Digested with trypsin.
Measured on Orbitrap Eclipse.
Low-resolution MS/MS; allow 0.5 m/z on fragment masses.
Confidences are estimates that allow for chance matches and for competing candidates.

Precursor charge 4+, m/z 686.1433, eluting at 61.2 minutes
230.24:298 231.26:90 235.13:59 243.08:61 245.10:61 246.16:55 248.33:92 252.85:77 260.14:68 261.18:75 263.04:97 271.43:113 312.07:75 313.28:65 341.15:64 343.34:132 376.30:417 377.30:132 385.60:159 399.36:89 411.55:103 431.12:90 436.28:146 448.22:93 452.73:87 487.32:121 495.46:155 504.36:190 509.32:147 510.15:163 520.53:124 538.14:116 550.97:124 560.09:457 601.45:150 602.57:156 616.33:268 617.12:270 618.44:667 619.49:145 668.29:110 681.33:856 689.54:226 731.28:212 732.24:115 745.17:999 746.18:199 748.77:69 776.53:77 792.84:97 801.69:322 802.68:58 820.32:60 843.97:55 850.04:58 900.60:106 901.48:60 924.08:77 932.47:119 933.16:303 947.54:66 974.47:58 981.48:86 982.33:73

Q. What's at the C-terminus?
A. K = lysine.

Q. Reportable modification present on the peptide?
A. Yes, the peptide is modified: a TMT 6/10/11-plex tag on the N-terminus, a TMT 6/10/11-plex tag on K2, oxidation on M11 and a TMT 6/10/11-plex tag on K17.

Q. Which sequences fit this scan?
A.
* (tmt)-GK(tmt)PYLTLEQLM(ox)DFINQK(tmt), almost certain, 99%

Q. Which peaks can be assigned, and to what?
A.
252.85  y2++
376.30  y1
377.30  y1 isotope
452.73  b4++
487.32  y2-NH3
504.36  y2
509.32  b5++
560.09  b6++
601.45  y3-NH3
616.33  b7++ or a2
618.44  y3
619.49  y3 isotope
681.33  b8++
731.28  y4
732.24  y4 isotope
745.17  b9++
801.69  b10++
932.47  b12++

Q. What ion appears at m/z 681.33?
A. m/z 681.33 represents b8++, namely the first 8 residues (GKPYLTLE), charge 2+.

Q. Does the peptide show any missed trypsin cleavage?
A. Count: 0.